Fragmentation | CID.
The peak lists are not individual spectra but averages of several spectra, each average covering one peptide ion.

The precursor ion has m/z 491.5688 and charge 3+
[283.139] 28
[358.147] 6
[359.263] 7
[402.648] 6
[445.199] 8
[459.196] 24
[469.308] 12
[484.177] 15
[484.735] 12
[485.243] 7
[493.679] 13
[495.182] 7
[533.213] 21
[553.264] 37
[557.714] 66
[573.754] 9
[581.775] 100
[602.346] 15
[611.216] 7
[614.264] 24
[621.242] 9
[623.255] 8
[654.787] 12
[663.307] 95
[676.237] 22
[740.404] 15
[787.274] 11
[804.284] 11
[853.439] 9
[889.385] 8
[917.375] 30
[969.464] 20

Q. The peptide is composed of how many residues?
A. Its length is 12 residues.

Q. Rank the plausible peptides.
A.
  FYGHDNHDQLVK | confident, 99%

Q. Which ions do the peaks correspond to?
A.
283.139 a2
358.147 internal YGH
359.263 y3
469.308 y4-H2O
484.735 y8(2+)
485.243 y8(2+) isotope
493.679 b8(2+)
495.182 internal NHDQ
553.264 y9(2+)
557.714 b9(2+)
581.775 y10(2+)
602.346 y5
614.264 b10(2+)
654.787 b11-H2O(2+)
663.307 y11(2+)
853.439 y7

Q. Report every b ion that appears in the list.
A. b8, b9 and b10.

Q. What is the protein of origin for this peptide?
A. Casein kinase II subunit alpha (ACK2, P28523), residues 228 to 239.